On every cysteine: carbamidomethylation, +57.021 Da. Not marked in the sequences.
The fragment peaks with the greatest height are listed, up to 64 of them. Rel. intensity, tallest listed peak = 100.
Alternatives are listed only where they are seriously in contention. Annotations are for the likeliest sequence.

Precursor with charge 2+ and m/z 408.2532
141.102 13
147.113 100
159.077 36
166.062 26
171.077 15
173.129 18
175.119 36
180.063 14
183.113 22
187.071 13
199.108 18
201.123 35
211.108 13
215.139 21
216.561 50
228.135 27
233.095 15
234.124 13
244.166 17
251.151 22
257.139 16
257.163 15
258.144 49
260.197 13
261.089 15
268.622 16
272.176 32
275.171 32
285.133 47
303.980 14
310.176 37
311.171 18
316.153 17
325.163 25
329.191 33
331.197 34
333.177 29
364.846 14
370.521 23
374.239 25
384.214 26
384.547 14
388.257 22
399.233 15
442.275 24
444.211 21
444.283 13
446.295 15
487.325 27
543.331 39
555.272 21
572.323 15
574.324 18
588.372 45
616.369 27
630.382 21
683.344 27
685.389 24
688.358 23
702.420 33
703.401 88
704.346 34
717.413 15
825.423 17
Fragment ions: {"147.113": "y1", "211.108": "b2-17", "228.135": "b2", "244.166": "y4^2+", "257.163": "y2-18", "258.144": "y2-17", "275.171": "y2", "311.171": "b3-18", "374.239": "y3", "487.325": "y4", "588.372": "y5", "685.389": "y6-17", "702.420": "y6"}
Leading candidate: LNTLVQK
Estimated confidence: near certain
Next best: n/a
Precursor error: +0.7 ppm; Share of listed intensity explained: 26%; Bond coverage: 6 of 6; Protein's organism: Bos taurus; Observed mass: 814.492 Da; Order not fixed by the main ion series: none

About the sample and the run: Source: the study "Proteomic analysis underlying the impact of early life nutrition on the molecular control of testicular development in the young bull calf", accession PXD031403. Taxon: Bos taurus. Sample details: material: testes parenchyma. The proteins had been digested by trypsin. MS/MS on Q Exactive, fragmentation by HCD.